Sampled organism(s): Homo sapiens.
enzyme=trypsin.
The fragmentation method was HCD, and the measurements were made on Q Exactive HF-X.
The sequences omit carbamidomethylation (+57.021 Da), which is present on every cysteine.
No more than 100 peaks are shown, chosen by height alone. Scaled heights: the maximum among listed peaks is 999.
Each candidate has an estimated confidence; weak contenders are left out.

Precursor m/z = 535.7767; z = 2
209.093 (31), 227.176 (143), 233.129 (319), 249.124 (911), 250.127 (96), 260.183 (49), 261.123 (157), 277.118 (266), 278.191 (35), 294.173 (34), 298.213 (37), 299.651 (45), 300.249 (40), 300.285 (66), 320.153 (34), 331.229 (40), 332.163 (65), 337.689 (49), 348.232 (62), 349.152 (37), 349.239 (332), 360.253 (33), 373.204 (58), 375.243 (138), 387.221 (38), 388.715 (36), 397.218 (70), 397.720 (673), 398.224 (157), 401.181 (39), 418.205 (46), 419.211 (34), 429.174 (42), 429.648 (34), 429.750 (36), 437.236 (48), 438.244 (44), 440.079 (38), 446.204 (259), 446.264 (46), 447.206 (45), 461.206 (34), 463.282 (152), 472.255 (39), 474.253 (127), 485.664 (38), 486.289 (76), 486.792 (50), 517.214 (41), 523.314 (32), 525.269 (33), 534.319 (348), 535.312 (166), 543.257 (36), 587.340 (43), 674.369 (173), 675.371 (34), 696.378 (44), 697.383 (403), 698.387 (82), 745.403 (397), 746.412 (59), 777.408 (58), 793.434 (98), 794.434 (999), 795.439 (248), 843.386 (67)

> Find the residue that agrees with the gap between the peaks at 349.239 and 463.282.
A residue mass of 114.043, that of asparagine (N), matches the observed gap of 114.043.

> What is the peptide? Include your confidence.
- FEPYANPTK[Label:2H(4)] (confidence 98%)

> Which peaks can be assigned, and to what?
internal-PY-CO 233.129
a2 249.124
a2 isotope 250.127
internal-PY 261.123
b2 277.118
y3-H2O 331.229
internal-PYA 332.163
internal-YAN 349.152
y3 349.239
y7-H2O^2 388.715
y7^2 397.720
y7^2 isotope 398.224
internal-PYAN 446.204
internal-PYAN isotope 447.206
internal-EPYA 461.206
y4 463.282
internal-PYANP 543.257
y6 697.383
y6 isotope 698.387
y7-NH3 777.408
y7 794.434
y7 isotope 795.439

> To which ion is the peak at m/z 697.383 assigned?
You are looking at y6 at m/z 697.383, which corresponds to the last 6 residues (YANPTK), charge 1+.

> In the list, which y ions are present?
y3, y4, y6 and y7.